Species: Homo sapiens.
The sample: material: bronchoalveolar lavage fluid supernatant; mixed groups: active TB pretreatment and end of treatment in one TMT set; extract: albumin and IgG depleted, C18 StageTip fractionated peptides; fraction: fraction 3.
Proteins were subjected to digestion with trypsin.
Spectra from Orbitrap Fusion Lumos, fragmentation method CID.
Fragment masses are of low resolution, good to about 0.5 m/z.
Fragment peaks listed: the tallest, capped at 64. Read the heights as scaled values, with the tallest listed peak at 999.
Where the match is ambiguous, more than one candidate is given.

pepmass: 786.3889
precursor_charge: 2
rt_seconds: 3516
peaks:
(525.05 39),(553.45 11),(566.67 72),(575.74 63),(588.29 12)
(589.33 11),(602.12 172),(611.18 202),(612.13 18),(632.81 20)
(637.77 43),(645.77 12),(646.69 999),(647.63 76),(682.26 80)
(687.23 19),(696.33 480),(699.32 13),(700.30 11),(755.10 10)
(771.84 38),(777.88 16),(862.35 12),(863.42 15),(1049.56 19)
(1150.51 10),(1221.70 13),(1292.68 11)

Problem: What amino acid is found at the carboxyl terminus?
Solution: That is tyrosine (Y).

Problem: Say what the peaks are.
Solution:
  525.05 b(7)++
  611.18 b(9)++
  646.69 b(10)++
  696.33 b(11)++
  682.26 b(4)-NH3
  602.12 b(9)-H2O++ or b(9)-NH3++

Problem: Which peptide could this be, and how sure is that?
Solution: (+229.16)-QGHFYGETAAVY [confident]

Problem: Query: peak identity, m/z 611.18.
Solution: mz=611.18; ion=b(9)++; description=the first 9 residues (QGHFYGETA), charge 2+

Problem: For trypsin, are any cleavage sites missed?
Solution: No site was missed.

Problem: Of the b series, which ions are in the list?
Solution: b7, b9, b10 and b11.